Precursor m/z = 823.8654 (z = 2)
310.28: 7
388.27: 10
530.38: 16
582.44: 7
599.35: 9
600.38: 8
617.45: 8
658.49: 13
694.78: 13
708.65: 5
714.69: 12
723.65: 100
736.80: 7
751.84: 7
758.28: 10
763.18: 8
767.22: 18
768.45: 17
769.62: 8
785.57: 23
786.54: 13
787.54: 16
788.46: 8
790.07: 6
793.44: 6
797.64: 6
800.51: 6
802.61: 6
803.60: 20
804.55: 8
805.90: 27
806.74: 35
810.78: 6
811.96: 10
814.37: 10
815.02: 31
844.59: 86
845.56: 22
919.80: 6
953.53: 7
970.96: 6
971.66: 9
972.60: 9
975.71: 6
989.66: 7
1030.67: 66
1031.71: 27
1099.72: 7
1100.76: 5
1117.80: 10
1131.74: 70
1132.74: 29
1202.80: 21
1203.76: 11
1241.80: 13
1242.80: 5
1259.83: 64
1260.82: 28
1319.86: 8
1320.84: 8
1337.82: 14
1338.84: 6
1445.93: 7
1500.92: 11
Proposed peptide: NSWGATWGEQGYYK [0.99]
PTMs: none
Elemental formula: C76H99N19O23
Theoretical neutral mass: 1645.7161 Da
Precursor error: +0.1 ppm
Matched intensity: 76%
Cleavages seen: 12 of 13
Neutral mass: 1645.716 Da
Stretches of unproven order: G11-Y12
Fragment matches:
mz,ion
723.65,y12++
844.59,y7
1131.74,y9
1030.67,y8
1259.83,y11
815.02,prec-H2O++
1132.74,y9 M+1
1260.82,y11 M+1
1031.71,y8 M+1
785.57,b7-H2O
845.56,y7 M+1
1202.80,y10
803.60,b7
767.22,y13++
530.38,y4
787.54,y6
1337.82,b12
1241.80,y11-H2O
658.49,y5
714.69,y12-H2O++
1500.92,b13
1203.76,y10 M+1
1117.80,b10
388.27,b3
758.28,y13-H2O++
599.35,b6-H2O
971.66,b9-H2O
804.55,b7 M+1
1319.86,b12-H2O
788.46,y6 M+1
617.45,b6
1445.93,y12
310.28,y2
1099.72,b10-H2O
989.66,b9
1338.84,b12 M+1

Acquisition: Sampled organism(s): Selaginella moellendorffii. Sample details: run type: fraction series; material: green tissue; extract: native protein extract, size exclusion chromatography; fraction: SEC fraction 26. Enzyme: trypsin. Source instrument: Orbitrap Fusion Lumos. The fragment scans are low resolution (about ±0.5 m/z).